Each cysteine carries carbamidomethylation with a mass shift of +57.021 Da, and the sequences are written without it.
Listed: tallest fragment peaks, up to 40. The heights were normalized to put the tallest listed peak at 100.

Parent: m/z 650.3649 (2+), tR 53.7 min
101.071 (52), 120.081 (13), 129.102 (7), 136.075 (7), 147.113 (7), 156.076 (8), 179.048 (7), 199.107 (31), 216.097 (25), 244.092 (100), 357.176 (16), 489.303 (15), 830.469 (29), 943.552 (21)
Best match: QDILDKALQQK - 0.90
Modified residues: none
Formula: C56H98N16O19
Share of listed intensity explained: 76%
Bonds covered: 4 of 10
Protein match: Centrosomal protein 89 (CEP89, A0AAA9SC85)
Taxon: Bos taurus
Stretches of unproven order: Q1-D2, D5-Q10
Peak identities:
- a1, 101.071
- y1-H2O, 129.102
- y1, 147.113
- a2, 216.097
- b2, 244.092
- b3, 357.176
- y7, 830.469
- y8, 943.552

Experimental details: Organism: Bos taurus. The study asks how infection with the parasite Theileria annulata changes the protein cargo of extracellular vesicles released by host cells. EV were isolated from a bovine lymphosarcoma cell line (BL20) and the same line infected in vitro with T. annulata (TBL20), with six biological replicates each, and compared by label-free proteomics. Sample details: strain: TBL20 (BL20 infected with Theileria annulata Hissar); material: extracellular vesicles from culture supernatant; treatment: Theileria annulata infection; time: 12 hours conditioning; medium: RPMI with 20% EV-depleted fetal calf serum; extract: ultracentrifugation EV pellet, tryptic digest. The protease here was trypsin. Spectra were acquired on Q Exactive.